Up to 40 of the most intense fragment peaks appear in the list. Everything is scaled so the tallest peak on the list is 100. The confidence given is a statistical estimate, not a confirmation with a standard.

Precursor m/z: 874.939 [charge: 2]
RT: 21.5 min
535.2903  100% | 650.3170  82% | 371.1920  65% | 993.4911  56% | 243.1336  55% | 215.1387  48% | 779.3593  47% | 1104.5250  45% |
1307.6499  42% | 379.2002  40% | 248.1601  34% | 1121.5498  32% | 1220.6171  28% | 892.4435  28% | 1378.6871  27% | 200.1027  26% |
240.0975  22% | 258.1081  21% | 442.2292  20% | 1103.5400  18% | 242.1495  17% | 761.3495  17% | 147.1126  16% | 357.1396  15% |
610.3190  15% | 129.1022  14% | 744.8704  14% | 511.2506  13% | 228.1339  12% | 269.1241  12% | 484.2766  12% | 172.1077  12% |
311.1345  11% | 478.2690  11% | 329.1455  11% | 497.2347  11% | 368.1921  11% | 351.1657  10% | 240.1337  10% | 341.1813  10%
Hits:
* LEQASVQTIEN[+0.9840]GVMTK, probability 0.99
Chemical formula: C73H125N19O28S | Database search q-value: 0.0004 | Observed mass: 1747.863 Da | Residues the ladder does not order: L1-E2
Peak annotations: 147.1126 = y1, 248.1601 = y2, 379.2002 = y3, 478.2690 = y4, 535.2903 = y5, 650.3170 = y6, 779.3593 = y7, 892.4435 = y8, 993.4911 = y9, 1121.5498 = y10, 1220.6171 = y11, 1307.6499 = y12, 1378.6871 = y13, 243.1336 = b2, 371.1920 = b3, 442.2292 = b4, 129.1022 = y1-H2O, 761.3495 = y7-H2O, 1103.5400 = y10-H2O, 1104.5250 = y10-NH3, 744.8704 = y14-H2O++, 511.2506 = b5-H2O, 610.3190 = b6-H2O, 215.1387 = a2, 172.1077 = int QA-CO, 200.1027 = int QA, 228.1339 = int VQ, 240.0975 = int EQ-H2O, 258.1081 = int EQ, 311.1345 = int EQA-H2O, 329.1455 = int EQA

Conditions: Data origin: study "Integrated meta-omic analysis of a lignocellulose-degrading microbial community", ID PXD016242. Recorded for this sample: organism: SEM1b microbial consortium (Ruminiclostridium thermocellum, Coprothermobacter proteolyticus, Methanothermobacter thermautotrophicus and others); material: cells from culture; medium: spruce cellulose medium; time: 13 h. For digestion, trypsin was used. Mass spectrometer Q Exactive, fragmentation HCD.